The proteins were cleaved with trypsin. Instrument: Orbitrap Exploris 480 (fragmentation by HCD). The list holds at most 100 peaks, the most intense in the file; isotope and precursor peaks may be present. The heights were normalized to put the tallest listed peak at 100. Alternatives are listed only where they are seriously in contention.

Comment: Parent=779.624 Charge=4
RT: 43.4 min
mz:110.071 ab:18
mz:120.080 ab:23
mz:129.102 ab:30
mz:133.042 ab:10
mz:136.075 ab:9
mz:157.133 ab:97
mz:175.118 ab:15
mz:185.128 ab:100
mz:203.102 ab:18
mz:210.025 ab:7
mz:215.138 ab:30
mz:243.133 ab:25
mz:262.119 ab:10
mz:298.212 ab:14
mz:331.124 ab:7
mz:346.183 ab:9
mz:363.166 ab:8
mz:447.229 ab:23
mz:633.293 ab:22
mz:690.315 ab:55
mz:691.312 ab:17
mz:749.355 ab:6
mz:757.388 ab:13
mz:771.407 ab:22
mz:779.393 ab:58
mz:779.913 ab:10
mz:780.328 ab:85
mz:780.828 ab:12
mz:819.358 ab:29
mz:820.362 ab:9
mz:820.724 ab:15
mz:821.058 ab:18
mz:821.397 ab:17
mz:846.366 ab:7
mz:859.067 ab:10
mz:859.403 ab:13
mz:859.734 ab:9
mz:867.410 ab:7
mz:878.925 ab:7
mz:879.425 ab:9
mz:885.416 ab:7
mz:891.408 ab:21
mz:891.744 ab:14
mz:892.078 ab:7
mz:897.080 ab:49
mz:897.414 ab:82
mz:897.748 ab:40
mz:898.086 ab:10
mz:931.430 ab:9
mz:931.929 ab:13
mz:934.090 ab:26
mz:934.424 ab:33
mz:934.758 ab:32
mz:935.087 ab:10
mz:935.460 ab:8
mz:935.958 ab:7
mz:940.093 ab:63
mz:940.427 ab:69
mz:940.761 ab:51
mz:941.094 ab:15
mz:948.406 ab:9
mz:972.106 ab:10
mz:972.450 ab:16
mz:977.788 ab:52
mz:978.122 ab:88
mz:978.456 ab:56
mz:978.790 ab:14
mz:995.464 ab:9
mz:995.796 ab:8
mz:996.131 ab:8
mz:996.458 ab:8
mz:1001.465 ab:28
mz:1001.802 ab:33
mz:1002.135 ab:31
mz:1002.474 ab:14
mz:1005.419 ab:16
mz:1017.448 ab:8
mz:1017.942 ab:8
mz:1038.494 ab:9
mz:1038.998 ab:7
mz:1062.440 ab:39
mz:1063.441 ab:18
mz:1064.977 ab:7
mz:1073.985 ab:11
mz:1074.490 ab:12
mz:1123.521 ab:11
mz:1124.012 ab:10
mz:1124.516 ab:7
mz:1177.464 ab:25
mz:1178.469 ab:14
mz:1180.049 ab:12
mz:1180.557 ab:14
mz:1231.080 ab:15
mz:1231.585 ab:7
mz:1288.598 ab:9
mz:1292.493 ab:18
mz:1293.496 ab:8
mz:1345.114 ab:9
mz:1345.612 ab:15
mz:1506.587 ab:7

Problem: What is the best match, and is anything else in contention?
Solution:
#1 LALENDTLVIRGEGKDVDDGGEEGGETGNR: almost certain

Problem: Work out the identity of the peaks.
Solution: 185.13 (b2) | 157.13 (a2) | 978.12 (y28+++ isotope) | 897.41 (y26+++ isotope) | 940.43 (y27+++ isotope) | 940.09 (y27+++) | 978.46 (y28+++ 2nd isotope) | 690.32 (y7) | 977.79 (y28+++) | 940.76 (y27+++ 2nd isotope) | 897.08 (y26+++) | 897.75 (y26+++ 2nd isotope) | 1062.44 (y11) | 1001.80 (y29+++ isotope) | 1002.14 (y29+++ 2nd isotope) | 215.14 (int TL) | 819.36 (y8) | 1001.47 (y29+++) | 243.13 (int LE) | 1177.46 (y12) | 447.23 (y4) | 633.29 (y6) | 821.06 (y24+++ isotope) | 1292.49 (y13) | 1063.44 (y11 isotope) | 821.40 (y24+++ 2nd isotope) | 691.31 (y7 isotope) | 1005.42 (y10) | 175.12 (y1) | 941.09 (y27+++ 3rd isotope) | 1345.61 (y26++ isotope) | 820.72 (y24+++) | 1002.47 (y29+++ 3rd isotope) | 298.21 (b3) | 1180.56 (y23++ isotope) | 978.79 (y28+++ 3rd isotope) | 1178.47 (y12 isotope) | 859.40 (y25+++ isotope) | 1180.05 (y23++) | 1074.49 (y21++ isotope) | 1123.52 (y22++) | 1073.99 (y21++) | 859.07 (y25+++) | 898.09 (y26+++ 3rd isotope) | 948.41 (y9) | 820.36 (y8 isotope) | 1345.11 (y26++) | 346.18 (y3) | 859.73 (y25+++ 2nd isotope) | 1017.94 (y20++ isotope) | 1017.45 (y20++) | 1293.50 (y13 isotope) | 331.12 (int NDT) | 846.37 (y17++) | 1506.59 (y15) | 1064.98 (y21-H2O++) | 749.36 (y22+++)

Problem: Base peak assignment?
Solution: Identity of m/z 185.128: b2 - the first 2 residues (LA), charge 1+.

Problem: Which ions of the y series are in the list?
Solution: y1, y3, y4, y6, y7, y8, y9, y10, y11, y12, y13, y15, y17, y20, y21, y22, y23, y24, y25, y26, y27, y28 and y29.

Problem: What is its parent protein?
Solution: (rape) hypothetical protein (DARMORV10_A01P16470.1, A0A816XR37, Brassica napus), residues 136 to 165 (shared; other genes: 1).

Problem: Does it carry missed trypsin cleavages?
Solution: The missed-cleavage count is 2, with no cut after R11 and K15.